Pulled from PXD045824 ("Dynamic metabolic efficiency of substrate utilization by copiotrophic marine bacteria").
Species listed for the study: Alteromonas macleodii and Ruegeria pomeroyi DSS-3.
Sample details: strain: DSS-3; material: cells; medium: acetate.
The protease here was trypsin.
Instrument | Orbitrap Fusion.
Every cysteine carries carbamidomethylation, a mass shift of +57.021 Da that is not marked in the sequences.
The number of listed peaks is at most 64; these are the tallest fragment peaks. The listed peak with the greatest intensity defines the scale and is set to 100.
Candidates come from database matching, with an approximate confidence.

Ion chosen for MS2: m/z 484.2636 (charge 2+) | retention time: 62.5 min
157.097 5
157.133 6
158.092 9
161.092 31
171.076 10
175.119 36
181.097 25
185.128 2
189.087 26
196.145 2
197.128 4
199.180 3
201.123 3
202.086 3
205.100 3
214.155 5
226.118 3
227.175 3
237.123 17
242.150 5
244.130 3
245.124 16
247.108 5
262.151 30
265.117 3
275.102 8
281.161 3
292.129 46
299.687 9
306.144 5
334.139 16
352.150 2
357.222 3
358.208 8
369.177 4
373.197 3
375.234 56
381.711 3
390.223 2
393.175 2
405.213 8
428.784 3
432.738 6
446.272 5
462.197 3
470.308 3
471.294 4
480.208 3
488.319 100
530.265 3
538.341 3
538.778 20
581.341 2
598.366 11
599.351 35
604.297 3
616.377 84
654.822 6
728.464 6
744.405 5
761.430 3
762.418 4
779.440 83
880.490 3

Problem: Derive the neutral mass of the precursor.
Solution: 966.513 Da, from (m/z − 1.00728) × 2.

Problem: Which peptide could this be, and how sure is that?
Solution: STYQILSR
Chance of being right: 99%
Alternative assignments: none in contention

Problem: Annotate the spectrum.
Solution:
* 158.092 = y1-NH3
* 161.092 = a2
* 171.076 = b2-H2O
* 175.119 = y1
* 189.087 = b2
* 199.180 = int(IL-CO)
* 201.123 = int(LS)
* 214.155 = int(QI-CO)
* 227.175 = int(IL)
* 237.123 = int(TY-CO)
* 242.150 = int(QI)
* 245.124 = y2-NH3
* 247.108 = int(TY-H2O)
* 262.151 = y2
* 265.117 = int(TY)
* 292.129 = int(YQ)
* 299.687 = y5-H2O^2+
* 334.139 = b3-H2O
* 352.150 = b3
* 357.222 = y3-H2O
* 358.208 = y3-NH3
* 375.234 = y3
* 381.711 = y6-NH3^2+
* 390.223 = y6^2+
* 393.175 = int(TYQ)
* 405.213 = int(YQI)
* 462.197 = b4-H2O
* 470.308 = y4-H2O
* 471.294 = y4-NH3
* 480.208 = b4
* 488.319 = y4
* 598.366 = y5-H2O
* 599.351 = y5-NH3
* 616.377 = y5
* 761.430 = y6-H2O
* 762.418 = y6-NH3
* 779.440 = y6
* 880.490 = y7

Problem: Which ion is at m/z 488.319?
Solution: m/z 488.319 is assigned as y4, that is, the last 4 residues (ILSR), charge 1+.